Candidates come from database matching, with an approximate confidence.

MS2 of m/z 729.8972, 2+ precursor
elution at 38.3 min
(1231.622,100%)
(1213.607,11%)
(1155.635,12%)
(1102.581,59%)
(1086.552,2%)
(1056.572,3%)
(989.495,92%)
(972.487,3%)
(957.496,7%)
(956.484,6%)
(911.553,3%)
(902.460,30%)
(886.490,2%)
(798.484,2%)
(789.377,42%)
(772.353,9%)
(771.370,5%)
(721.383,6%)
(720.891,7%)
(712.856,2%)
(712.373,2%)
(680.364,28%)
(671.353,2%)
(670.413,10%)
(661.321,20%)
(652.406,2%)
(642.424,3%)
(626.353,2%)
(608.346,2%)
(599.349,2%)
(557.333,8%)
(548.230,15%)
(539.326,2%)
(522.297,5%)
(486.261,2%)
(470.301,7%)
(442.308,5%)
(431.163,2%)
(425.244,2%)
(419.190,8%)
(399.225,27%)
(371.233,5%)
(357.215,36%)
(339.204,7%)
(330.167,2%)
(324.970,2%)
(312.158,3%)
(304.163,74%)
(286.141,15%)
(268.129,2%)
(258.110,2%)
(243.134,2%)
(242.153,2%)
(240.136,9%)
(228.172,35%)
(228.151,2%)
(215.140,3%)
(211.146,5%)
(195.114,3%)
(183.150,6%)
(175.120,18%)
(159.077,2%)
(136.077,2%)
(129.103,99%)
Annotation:
* 175.12 = y1
* 211.15 = b2-NH3
* 215.14 = int. EL-CO
* 228.17 = b2
* 242.15 = int. IQ
* 243.13 = int. EL
* 304.16 = y2
* 312.16 = int. ELS-H2O
* 330.17 = int. ELS
* 339.20 = b3-H2O
* 357.22 = b3
* 371.23 = int. KEL
* 419.19 = y3
* 442.31 = a4
* 470.30 = b4
* 539.33 = b5-H2O
* 548.23 = y4
* 557.33 = b5
* 642.42 = a6
* 652.41 = b6-H2O
* 661.32 = y5
* 670.41 = b6
* 671.35 = y11-H2O++
* 680.36 = y11++
* 720.89 = p-H2O++
* 721.38 = p-NH3++
* 771.37 = y6-H2O
* 772.35 = y6-NH3
* 789.38 = y6
* 798.48 = b7
* 902.46 = y7
* 911.55 = b8
* 989.50 = y8
* 1102.58 = y9
* 1155.64 = b10
* 1213.61 = y10-H2O
* 1231.62 = y10
Rank 1: VKELSIQIEDER
Confidence in the match: 0.99
Mass error: +5.0 ppm
Explained intensity: 76%
Protein: Cingulin (CGN, Q9P2M7)
Location: 1082-1093
Protein's organism: Homo sapiens
Measured neutral mass: 1457.780 Da

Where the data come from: The sample originates from Homo sapiens. Protease: trypsin. The fragmentation method was HCD.